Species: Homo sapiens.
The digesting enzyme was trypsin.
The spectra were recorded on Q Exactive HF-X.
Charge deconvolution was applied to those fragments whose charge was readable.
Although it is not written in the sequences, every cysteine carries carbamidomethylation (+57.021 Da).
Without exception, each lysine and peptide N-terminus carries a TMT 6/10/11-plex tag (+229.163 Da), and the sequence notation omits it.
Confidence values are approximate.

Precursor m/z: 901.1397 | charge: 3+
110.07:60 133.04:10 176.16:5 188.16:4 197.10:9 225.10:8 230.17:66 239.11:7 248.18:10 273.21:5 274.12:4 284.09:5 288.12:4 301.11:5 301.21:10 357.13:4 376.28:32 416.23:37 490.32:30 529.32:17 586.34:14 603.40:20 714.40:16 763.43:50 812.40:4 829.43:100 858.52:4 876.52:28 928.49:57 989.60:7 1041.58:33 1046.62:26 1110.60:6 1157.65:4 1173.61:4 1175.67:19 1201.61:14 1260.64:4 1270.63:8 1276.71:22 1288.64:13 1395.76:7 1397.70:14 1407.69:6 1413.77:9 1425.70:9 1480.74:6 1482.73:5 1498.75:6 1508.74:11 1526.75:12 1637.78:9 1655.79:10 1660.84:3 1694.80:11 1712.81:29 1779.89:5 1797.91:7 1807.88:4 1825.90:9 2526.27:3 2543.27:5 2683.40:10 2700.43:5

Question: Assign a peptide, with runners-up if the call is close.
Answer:
1) ADLGQDVICSHTEGLICLNK - firm

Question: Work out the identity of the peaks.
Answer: 110.07 H immonium, 133.04 C(cam) immonium, 197.10 int SH-CO, 225.10 int SH, 230.17 cleaved tag, 239.11 int HT, 273.21 a1, 274.12 int IC, 288.12 int TEG, 301.11 int GQD, 301.21 b1, 376.28 y1, 416.23 b2, 490.32 y2, 529.32 b3, 586.34 b4, 603.40 y3, 714.40 b5, 763.43 y4, 812.40 b6-NH3, 829.43 b6, 876.52 y5, 928.49 b7, 989.60 y6, 1041.58 b8, 1046.62 y7, 1157.65 y8-H2O, 1173.61 a9, 1175.67 y8, 1201.61 b9, 1260.64 a10, 1270.63 b10-H2O, 1276.71 y9, 1288.64 b10, 1395.76 y10-H2O, 1397.70 a11, 1407.69 b11-H2O, 1413.77 y10, 1425.70 b11, 1498.75 a12, 1508.74 b12-H2O, 1526.75 b12, 1637.78 b13-H2O, 1655.79 b13, 1660.84 y12, 1694.80 b14-H2O, 1712.81 b14, 1797.91 a15, 1807.88 b15-H2O, 1825.90 b15

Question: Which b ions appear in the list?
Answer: b1, b2, b3, b4, b5, b6, b7, b8, b9, b10, b11, b12, b13, b14 and b15.

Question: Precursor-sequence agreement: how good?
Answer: The theoretical value, m/z 901.1400, yields a relative error of -0.3 ppm.

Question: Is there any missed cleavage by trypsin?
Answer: No missed cleavages.

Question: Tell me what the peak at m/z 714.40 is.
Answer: Ion: b5. m/z: 714.40. Corresponds to the first 5 residues (ADLGQ), charge 1+.